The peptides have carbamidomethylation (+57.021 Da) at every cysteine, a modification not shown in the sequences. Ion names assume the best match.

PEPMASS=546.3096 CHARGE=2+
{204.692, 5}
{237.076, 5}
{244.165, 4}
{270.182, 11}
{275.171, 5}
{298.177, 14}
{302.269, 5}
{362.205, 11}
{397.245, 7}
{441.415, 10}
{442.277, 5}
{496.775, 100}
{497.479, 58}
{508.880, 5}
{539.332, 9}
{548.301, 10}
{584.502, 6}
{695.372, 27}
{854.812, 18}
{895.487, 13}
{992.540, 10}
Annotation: {"275.17": "y3", "362.21": "y4", "548.30": "y6", "695.37": "y7", "895.49": "y8", "992.54": "y9", "496.78": "y9++", "397.25": "b3", "270.18": "internal PK(lac)-CO", "298.18": "internal PK(lac)"}
Best match: VPK(lac)FSVSGAK (prob. 0.75)
Precursor neutral mass: 1090.605 Da

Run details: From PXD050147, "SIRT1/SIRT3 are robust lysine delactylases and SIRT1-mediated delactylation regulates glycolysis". The biological source of the sample is Homo sapiens. Conditions of this sample: strain: HepG2; material: cells; health: hepatoblastoma; genotype: SIRT1 knockout; extract: lysine lactylation peptide enrichment (pan anti-Kla). For digestion, trypsin was used. Spectra were acquired by HCD fragmentation; the instrument was Q Exactive HF.